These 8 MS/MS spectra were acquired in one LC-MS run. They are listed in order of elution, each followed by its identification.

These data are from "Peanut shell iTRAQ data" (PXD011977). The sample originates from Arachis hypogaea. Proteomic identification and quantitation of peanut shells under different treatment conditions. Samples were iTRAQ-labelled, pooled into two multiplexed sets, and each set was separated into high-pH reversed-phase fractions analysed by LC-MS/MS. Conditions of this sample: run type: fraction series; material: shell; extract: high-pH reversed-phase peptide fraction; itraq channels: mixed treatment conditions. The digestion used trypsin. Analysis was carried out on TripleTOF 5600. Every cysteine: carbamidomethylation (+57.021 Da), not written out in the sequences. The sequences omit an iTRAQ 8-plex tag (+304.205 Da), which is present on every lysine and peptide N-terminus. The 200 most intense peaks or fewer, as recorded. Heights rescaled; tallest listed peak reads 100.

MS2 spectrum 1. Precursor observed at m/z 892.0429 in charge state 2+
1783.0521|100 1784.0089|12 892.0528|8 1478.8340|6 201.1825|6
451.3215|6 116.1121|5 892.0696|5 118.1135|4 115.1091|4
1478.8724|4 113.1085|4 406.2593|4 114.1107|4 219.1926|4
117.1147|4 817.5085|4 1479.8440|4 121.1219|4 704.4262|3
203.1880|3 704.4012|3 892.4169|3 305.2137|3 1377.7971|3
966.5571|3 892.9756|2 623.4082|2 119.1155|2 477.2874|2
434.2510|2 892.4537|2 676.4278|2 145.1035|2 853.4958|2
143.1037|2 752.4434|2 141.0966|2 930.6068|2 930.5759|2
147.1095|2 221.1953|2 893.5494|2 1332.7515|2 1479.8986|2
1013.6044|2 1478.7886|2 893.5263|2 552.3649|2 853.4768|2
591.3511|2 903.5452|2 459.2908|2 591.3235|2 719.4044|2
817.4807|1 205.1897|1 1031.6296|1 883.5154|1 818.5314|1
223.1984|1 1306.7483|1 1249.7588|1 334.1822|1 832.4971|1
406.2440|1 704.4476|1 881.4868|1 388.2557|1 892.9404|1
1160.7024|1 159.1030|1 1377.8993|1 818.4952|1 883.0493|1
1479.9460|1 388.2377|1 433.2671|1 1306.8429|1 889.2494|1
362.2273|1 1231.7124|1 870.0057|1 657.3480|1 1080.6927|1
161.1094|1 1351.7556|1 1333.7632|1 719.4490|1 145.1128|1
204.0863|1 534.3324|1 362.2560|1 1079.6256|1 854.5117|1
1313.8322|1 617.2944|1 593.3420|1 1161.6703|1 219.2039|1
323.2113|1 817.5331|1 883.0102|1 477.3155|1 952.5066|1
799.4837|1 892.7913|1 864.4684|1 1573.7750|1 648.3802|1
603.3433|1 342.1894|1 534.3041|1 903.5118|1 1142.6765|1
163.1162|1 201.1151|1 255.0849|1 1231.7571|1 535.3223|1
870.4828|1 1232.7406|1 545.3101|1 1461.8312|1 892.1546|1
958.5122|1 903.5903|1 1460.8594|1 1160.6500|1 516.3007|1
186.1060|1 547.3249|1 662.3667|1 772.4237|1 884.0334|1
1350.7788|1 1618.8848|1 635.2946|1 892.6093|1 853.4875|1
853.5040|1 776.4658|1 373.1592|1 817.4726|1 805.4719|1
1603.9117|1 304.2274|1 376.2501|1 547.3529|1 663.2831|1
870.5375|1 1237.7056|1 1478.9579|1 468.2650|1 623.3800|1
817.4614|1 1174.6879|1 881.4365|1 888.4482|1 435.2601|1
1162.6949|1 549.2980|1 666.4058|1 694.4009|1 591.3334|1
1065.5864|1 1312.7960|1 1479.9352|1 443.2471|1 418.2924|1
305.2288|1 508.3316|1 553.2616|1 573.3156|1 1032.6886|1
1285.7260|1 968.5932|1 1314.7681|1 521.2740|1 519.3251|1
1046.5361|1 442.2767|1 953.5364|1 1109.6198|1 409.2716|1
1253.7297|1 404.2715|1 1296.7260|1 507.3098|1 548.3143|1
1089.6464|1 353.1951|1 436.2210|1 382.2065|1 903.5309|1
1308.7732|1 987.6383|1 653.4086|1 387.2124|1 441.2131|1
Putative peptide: TAGGLLLTEATK (0.99)
Ions assigned:
451.32  y1
552.36  y2
623.41  y3
752.44  y4
853.50  y5
1249.76  y9
406.26  b1
591.35  b4
704.43  b5
817.51  b6
930.61  b7
1031.63  b8
1160.70  b9
1231.71  b10
1332.75  b11
1231.76  y9-H2O
1232.74  y9-NH3
459.29  b2-H2O
516.30  b3-H2O
799.48  b6-H2O
1142.68  b9-H2O
1314.77  b11-H2O
676.43  a5
883.05  precursor-H2O(2+)
883.52  precursor-NH3(2+)
305.21  cleaved tag
113.11  reporter ion
114.11  reporter ion
115.11  reporter ion
116.11  reporter ion
117.11  reporter ion
118.11  reporter ion
119.12  reporter ion
121.12  reporter ion
1333.76  b11 M+1

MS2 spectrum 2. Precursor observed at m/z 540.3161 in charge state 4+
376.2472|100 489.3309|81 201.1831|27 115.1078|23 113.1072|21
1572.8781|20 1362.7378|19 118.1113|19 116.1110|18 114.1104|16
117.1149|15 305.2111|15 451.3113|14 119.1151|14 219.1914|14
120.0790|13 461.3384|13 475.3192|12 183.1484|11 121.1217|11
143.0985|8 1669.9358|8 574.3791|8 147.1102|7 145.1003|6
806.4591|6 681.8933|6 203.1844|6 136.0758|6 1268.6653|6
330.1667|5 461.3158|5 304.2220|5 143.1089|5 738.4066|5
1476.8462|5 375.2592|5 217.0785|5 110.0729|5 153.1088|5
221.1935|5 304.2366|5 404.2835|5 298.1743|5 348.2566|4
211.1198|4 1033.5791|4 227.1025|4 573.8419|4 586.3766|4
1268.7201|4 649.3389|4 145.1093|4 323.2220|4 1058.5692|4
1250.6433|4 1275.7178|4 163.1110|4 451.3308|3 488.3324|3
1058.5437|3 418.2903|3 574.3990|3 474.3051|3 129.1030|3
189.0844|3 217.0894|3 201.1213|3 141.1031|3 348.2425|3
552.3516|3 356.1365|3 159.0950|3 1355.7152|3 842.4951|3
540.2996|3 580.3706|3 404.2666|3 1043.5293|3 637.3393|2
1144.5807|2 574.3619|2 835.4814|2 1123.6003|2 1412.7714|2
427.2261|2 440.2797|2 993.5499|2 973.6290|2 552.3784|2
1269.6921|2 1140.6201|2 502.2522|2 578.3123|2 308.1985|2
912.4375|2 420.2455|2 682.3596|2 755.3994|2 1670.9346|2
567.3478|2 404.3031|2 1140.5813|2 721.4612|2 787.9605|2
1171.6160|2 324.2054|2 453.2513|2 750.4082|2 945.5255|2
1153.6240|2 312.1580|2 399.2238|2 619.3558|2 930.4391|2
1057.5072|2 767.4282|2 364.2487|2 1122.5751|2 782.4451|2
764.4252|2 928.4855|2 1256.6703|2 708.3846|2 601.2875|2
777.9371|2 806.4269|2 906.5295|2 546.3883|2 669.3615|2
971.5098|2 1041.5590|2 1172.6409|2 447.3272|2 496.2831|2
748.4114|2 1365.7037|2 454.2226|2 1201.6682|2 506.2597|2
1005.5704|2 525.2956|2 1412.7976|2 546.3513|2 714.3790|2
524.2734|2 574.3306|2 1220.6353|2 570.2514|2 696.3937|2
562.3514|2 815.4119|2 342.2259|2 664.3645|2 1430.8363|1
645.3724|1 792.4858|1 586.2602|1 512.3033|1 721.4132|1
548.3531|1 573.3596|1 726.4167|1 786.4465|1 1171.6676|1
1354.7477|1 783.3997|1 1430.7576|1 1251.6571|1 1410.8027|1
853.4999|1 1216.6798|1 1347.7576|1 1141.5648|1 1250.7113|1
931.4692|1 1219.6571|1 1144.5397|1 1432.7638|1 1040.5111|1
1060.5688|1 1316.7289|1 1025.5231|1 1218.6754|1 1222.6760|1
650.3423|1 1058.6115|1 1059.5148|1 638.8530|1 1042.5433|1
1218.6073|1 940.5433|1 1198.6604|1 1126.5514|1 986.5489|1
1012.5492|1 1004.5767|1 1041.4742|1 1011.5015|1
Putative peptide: ALPPLSELARPEEK (0.99)
Ions assigned:
451.31  y1
580.37  y2
806.46  y4
1033.58  y6
573.84  y7(2+)
1275.72  y8
1362.74  y9
681.89  y9(2+)
738.41  y10(2+)
1572.88  y11
1669.94  y12
835.48  y12(2+)
376.25  b1
489.33  b2
586.38  b3
562.35  y2-H2O
945.53  y5-NH3
777.94  y11-H2O(2+)
348.26  a1
461.34  a2
189.08  internal-SE-CO
201.12  internal-LS
217.08  internal-SE
227.10  internal-PE
298.17  internal-PLS
330.17  internal-LSE
540.30  internal-PLSEL
305.21  cleaved tag
113.11  reporter ion
114.11  reporter ion
115.11  reporter ion
116.11  reporter ion
117.11  reporter ion
118.11  reporter ion
119.12  reporter ion
121.12  reporter ion
1670.93  y12 M+1

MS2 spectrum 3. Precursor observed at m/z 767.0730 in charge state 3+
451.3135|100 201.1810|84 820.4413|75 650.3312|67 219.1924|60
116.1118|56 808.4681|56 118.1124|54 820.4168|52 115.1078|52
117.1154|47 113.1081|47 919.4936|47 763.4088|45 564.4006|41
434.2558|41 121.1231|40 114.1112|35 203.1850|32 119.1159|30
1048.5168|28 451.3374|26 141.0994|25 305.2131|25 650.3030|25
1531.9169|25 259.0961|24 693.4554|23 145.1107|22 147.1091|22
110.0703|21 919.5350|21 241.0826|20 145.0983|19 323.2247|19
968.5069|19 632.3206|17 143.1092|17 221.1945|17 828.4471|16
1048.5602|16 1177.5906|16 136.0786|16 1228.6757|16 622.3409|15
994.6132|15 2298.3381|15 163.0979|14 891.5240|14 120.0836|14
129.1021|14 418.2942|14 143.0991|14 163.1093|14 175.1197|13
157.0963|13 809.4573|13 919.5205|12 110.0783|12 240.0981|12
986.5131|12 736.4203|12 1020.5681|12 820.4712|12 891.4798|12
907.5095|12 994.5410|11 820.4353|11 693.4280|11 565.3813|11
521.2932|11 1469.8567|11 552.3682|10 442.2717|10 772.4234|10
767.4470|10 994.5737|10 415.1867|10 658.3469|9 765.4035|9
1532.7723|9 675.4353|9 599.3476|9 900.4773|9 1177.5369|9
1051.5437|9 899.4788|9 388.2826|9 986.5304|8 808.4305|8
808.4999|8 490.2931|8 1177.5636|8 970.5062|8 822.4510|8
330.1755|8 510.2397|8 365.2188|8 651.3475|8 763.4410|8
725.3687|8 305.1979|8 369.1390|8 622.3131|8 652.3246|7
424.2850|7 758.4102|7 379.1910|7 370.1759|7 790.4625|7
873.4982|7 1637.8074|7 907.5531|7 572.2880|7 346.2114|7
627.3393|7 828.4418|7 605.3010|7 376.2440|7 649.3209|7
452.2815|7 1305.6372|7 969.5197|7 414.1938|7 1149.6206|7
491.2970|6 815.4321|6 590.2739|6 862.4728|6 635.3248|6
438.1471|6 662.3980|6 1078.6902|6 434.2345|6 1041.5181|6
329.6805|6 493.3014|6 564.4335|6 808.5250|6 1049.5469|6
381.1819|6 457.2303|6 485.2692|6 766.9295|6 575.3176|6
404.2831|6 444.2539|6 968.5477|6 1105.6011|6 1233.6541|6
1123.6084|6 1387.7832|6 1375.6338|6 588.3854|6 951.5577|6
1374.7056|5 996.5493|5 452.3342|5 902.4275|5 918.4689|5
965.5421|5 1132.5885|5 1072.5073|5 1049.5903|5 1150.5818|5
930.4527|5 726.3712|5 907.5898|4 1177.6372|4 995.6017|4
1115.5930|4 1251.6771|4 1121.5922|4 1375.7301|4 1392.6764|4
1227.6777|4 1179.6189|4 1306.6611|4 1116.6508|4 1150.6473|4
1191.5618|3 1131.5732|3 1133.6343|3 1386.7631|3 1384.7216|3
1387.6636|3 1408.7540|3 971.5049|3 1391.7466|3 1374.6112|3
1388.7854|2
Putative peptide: ESEIGVEEQSVDELK (0.99)
Ions assigned:
451.31  y1
564.40  y2
693.46  y3
808.47  y4
907.55  y5
994.57  y6
1251.68  y8
434.26  b1
521.29  b2
650.33  b3
763.41  b4
820.44  b5
919.49  b6
1048.56  b7
1177.59  b8
1305.64  b9
1392.68  b10
675.44  y3-H2O
790.46  y4-H2O
1105.60  y7-NH3
1233.65  y8-H2O
632.32  b3-H2O
1375.63  b10-NH3
493.30  a2
622.34  a3
457.23  internal-VDEL
305.21  cleaved tag
113.11  reporter ion
114.11  reporter ion
115.11  reporter ion
116.11  reporter ion
117.12  reporter ion
118.11  reporter ion
119.12  reporter ion

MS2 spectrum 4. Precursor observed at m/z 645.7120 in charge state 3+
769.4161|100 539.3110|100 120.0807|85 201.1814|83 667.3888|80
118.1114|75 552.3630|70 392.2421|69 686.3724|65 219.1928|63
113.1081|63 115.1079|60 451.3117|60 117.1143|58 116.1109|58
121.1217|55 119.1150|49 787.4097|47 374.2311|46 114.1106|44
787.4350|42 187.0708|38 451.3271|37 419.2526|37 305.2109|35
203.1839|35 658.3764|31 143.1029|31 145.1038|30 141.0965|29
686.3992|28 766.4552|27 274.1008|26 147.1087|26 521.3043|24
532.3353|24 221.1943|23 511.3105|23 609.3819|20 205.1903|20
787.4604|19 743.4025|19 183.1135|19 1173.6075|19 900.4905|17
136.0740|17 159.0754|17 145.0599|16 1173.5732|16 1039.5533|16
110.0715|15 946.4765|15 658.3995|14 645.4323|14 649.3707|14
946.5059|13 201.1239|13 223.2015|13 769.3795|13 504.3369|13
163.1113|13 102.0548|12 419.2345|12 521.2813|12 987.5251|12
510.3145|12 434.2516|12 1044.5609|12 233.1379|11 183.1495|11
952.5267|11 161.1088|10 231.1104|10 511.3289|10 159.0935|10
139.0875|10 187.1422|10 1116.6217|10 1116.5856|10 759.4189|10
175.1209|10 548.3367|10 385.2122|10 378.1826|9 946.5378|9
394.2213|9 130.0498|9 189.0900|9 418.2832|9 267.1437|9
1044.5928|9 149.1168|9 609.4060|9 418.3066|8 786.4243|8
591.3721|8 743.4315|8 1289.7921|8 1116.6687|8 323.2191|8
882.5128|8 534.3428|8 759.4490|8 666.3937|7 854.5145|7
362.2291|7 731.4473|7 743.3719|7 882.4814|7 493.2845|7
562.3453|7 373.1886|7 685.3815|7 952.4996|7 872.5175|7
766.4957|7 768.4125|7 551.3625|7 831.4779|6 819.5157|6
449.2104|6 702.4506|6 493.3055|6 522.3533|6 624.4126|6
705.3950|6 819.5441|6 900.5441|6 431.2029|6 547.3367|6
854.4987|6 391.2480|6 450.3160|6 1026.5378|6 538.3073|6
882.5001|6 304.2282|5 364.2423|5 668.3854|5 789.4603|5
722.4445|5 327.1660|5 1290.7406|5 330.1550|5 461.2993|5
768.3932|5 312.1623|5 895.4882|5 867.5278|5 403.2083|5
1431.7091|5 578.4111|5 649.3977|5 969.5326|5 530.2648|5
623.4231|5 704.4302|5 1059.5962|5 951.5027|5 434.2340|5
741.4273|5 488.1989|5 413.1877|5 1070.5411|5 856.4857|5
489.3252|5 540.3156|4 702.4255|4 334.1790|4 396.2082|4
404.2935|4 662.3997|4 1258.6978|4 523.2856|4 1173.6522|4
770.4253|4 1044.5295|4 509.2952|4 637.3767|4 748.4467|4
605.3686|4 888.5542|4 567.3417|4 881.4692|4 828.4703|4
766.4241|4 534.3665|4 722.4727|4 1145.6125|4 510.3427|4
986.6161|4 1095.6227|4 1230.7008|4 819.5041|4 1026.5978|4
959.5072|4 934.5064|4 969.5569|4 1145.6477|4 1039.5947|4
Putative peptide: NLLGEDLGPLGTK (0.90)
Ions assigned:
451.31  y1
552.36  y2
609.38  y3
722.47  y4
819.52  y5
419.25  b1
532.34  b2
831.48  b5
946.51  b6
1059.60  b7
591.37  y3-H2O
504.34  a2
102.05  imm(E)
305.21  cleaved tag
113.11  reporter ion
114.11  reporter ion
115.11  reporter ion
116.11  reporter ion
117.11  reporter ion
118.11  reporter ion
119.12  reporter ion
121.12  reporter ion

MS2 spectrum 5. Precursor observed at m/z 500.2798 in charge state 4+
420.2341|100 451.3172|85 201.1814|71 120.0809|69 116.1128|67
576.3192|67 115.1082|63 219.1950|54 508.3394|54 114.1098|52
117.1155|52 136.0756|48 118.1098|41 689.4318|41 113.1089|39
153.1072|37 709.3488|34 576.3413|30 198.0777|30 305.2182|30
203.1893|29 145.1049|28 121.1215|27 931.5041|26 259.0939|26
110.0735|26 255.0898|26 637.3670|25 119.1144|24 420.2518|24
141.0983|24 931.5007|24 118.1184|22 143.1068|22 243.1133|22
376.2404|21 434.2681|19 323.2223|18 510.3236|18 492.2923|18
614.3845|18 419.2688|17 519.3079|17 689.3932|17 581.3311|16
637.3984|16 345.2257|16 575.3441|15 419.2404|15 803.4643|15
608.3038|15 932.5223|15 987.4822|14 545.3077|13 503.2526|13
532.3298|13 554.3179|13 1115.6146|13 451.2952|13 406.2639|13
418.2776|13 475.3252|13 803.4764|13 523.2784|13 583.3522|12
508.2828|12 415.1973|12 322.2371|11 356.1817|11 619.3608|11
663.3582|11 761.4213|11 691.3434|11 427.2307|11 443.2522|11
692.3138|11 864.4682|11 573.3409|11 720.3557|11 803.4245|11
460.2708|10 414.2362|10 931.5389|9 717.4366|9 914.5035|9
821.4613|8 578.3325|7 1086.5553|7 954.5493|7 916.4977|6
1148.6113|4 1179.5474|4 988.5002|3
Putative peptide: DVGLNQIAVFEGK (0.99)
Ions assigned:
451.32  y1
508.34  y2
637.37  y3
954.55  y6
420.23  b1
519.31  b2
576.32  b3
803.46  b5
931.50  b6
1115.61  b8
619.36  y3-H2O
914.50  b6-NH3
113.11  reporter ion
114.11  reporter ion
115.11  reporter ion
116.11  reporter ion
117.12  reporter ion
118.11  reporter ion
118.12  reporter ion
119.11  reporter ion
121.12  reporter ion

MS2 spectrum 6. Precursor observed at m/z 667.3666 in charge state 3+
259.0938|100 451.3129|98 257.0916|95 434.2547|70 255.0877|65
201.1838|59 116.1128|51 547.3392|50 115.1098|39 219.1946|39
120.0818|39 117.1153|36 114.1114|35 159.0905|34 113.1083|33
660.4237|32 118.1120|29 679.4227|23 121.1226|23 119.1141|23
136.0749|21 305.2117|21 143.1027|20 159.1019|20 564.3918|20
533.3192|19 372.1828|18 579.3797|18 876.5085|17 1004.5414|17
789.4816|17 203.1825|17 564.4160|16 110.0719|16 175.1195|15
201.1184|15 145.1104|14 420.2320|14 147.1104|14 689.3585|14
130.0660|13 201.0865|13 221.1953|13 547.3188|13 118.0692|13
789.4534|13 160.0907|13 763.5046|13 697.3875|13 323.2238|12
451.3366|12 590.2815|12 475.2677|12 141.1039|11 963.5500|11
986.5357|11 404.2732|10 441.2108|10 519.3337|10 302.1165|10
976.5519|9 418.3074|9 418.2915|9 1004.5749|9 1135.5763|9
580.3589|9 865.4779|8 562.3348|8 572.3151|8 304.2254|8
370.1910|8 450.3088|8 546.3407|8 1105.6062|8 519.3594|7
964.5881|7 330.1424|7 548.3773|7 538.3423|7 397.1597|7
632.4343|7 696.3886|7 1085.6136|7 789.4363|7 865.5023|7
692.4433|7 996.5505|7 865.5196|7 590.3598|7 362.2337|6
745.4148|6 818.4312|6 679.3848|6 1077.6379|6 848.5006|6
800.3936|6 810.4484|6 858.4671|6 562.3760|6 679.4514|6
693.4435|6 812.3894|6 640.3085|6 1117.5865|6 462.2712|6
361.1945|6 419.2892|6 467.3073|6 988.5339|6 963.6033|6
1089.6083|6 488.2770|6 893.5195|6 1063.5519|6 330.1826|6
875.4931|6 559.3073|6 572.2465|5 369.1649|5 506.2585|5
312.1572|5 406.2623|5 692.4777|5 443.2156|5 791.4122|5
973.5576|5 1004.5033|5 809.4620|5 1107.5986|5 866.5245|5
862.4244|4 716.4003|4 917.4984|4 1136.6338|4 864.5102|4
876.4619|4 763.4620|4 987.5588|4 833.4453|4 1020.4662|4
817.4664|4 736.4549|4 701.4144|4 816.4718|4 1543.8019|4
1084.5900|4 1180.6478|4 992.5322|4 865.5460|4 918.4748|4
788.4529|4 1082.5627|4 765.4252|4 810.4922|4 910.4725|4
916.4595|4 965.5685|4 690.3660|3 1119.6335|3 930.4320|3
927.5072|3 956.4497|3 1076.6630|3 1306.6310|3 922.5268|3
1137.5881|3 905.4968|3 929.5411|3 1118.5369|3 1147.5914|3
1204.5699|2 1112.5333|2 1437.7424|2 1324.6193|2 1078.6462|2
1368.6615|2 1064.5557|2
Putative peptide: ELLESQMWDLK (0.99)
Ions assigned:
451.31  y1
564.39  y2
679.42  y3
865.50  y4
996.55  y5
434.25  b1
547.34  b2
660.42  b3
789.45  b4
876.51  b5
1004.54  b6
1135.58  b7
858.47  b5-H2O
986.54  b6-H2O
1117.59  b7-H2O
406.26  a1
519.33  a2
632.43  a3
848.50  a5
976.55  a6
1107.60  a7
159.09  imm(W)
305.21  cleaved tag
113.11  reporter ion
114.11  reporter ion
115.11  reporter ion
116.11  reporter ion
117.12  reporter ion
118.11  reporter ion
119.11  reporter ion
121.12  reporter ion

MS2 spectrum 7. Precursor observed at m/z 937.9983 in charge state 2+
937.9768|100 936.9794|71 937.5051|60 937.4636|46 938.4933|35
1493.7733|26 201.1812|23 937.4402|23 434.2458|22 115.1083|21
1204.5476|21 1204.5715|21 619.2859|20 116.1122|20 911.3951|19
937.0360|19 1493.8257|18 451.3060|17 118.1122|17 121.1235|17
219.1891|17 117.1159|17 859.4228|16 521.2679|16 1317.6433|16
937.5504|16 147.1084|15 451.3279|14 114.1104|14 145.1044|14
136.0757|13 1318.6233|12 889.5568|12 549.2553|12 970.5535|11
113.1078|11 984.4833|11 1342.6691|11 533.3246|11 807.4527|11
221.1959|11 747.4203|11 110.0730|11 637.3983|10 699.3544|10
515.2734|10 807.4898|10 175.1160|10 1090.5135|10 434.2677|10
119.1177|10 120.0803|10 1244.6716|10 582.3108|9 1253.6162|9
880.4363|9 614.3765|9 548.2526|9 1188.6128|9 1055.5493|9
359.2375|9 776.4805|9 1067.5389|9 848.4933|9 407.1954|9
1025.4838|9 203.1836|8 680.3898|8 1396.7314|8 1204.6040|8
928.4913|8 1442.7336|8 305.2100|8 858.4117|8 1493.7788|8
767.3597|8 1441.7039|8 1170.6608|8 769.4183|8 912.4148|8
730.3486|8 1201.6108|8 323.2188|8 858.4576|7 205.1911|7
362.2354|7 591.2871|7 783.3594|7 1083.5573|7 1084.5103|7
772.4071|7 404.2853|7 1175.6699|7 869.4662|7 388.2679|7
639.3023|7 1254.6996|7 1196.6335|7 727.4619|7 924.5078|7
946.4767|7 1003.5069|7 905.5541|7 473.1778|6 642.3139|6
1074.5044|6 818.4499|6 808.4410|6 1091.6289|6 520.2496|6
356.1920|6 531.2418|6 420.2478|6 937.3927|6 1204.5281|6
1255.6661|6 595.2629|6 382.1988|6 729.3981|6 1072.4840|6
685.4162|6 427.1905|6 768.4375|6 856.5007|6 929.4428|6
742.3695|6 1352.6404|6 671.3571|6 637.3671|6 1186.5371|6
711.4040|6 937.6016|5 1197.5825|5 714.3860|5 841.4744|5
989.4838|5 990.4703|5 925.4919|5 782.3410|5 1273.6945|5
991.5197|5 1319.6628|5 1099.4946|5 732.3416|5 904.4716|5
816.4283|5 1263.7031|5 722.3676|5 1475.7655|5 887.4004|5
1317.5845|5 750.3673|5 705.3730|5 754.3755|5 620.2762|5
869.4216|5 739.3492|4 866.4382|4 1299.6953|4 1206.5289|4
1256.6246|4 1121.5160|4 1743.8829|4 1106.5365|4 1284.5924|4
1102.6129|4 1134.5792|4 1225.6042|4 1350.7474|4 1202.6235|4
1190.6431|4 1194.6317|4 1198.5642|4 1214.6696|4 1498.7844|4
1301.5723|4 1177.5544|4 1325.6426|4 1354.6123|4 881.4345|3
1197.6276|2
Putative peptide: EVFQYTESLDALR (0.90)
Ions assigned:
175.12  y1
359.24  y3
904.47  y8
1067.54  y9
1342.67  y11
1441.70  y12
434.25  b1
533.32  b2
680.39  b3
808.44  b4
1201.61  b7
1325.64  y11-NH3
1055.55  b6-NH3
136.08  imm(Y)
305.21  cleaved tag
113.11  reporter ion
114.11  reporter ion
115.11  reporter ion
116.11  reporter ion
117.12  reporter ion
118.11  reporter ion
119.12  reporter ion
1202.62  b7 M+1

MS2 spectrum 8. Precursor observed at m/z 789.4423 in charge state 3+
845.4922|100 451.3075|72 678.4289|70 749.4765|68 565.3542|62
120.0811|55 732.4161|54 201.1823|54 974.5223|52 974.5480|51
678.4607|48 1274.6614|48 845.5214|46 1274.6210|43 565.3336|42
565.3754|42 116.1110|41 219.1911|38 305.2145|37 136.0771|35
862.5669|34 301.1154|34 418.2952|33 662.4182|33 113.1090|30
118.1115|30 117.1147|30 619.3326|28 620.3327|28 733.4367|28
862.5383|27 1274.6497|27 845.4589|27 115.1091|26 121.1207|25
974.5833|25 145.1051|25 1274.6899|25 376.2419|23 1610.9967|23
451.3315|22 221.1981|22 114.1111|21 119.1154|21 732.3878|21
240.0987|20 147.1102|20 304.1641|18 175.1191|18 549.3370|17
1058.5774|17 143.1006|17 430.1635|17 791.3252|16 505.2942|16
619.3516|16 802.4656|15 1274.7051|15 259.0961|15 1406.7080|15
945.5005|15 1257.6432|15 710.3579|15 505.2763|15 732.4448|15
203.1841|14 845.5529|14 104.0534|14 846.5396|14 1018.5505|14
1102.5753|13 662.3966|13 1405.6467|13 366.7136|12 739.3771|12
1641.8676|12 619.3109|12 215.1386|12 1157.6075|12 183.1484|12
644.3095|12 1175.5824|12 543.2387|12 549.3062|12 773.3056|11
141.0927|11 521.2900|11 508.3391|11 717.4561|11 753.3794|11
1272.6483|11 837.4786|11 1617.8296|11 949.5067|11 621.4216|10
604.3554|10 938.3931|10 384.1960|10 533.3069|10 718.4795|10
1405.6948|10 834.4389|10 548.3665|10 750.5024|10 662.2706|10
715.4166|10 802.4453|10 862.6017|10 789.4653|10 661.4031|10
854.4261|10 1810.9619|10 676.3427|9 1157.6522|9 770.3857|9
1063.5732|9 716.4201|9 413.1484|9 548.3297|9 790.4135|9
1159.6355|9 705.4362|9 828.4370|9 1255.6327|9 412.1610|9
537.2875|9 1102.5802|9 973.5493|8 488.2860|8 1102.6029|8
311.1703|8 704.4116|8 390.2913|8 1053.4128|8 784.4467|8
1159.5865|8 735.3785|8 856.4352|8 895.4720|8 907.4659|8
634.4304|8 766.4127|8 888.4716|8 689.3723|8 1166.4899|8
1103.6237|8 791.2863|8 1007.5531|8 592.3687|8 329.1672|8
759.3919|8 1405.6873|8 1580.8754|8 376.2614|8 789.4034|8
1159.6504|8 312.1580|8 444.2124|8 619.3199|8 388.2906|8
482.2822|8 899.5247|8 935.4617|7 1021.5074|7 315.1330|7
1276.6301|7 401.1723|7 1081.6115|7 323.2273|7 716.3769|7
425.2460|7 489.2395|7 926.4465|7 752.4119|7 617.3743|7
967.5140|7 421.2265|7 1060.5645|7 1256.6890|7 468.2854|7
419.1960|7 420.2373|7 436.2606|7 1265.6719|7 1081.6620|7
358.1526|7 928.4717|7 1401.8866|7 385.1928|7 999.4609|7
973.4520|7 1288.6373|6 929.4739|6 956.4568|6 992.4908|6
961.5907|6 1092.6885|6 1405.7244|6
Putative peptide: AENLLEQGDMVLAINK (0.99)
Ions assigned:
565.35  y2
749.48  y4
862.57  y5
1092.69  y7
604.36  y8(2+)
376.24  b1
505.29  b2
619.33  b3
732.42  b4
845.49  b5
974.55  b6
1102.60  b7
1159.64  b8
1274.65  b9
1405.69  b10
1617.83  b12
548.33  y2-NH3
732.44  y4-NH3
845.55  y5-NH3
752.41  y11-H2O(2+)
1257.64  b9-NH3
301.12  internal-QGD
104.05  imm(M)
113.11  reporter ion
114.11  reporter ion
115.11  reporter ion
116.11  reporter ion
117.11  reporter ion
118.11  reporter ion
119.12  reporter ion
121.12  reporter ion
1406.71  b10 M+1